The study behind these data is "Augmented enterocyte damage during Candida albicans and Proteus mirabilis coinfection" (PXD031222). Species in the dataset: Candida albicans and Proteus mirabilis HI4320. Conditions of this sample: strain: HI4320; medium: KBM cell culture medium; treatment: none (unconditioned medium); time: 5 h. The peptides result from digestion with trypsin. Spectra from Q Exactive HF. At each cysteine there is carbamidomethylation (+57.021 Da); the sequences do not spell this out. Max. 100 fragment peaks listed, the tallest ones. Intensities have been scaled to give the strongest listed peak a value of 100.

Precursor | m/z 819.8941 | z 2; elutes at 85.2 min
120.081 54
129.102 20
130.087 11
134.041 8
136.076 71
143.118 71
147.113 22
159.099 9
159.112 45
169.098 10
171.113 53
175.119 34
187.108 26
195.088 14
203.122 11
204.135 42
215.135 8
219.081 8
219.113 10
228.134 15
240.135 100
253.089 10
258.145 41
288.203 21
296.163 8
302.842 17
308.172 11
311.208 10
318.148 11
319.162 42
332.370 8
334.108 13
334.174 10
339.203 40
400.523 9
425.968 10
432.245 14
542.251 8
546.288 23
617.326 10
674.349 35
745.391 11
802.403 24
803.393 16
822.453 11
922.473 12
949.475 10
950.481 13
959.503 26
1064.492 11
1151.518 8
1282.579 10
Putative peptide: AVSVMSDFGAGANIDGK
Reliability: confident
Modified residues: none
Theoretical neutral mass: 1637.7719 Da
Backbone bonds with an ion: 15 of 16
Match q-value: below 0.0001
Protein match: Proline--tRNA ligase (proS, B4F249)
Taxon: Proteus mirabilis
Observed mass: 1637.774 Da
Annotated peaks: 147.113 is y1; 204.135 is y2; 319.162 is y3; 432.245 is y4; 546.288 is y5; 617.326 is y6; 674.349 is y7; 745.391 is y8; 802.403 is y9; 949.475 is y10; 1064.492 is y11; 1151.518 is y12; 1282.579 is y13; 171.113 is b2; 258.145 is b3; 129.102 is y1-H2O; 130.087 is y1-NH3; 187.108 is y2-NH3; 240.135 is b3-H2O; 339.203 is b4-H2O; 143.118 is a2; 219.081 is MS internal; 228.134 is NI internal; 318.148 is SVM internal; 334.108 is MSD internal; 120.081 is immonium F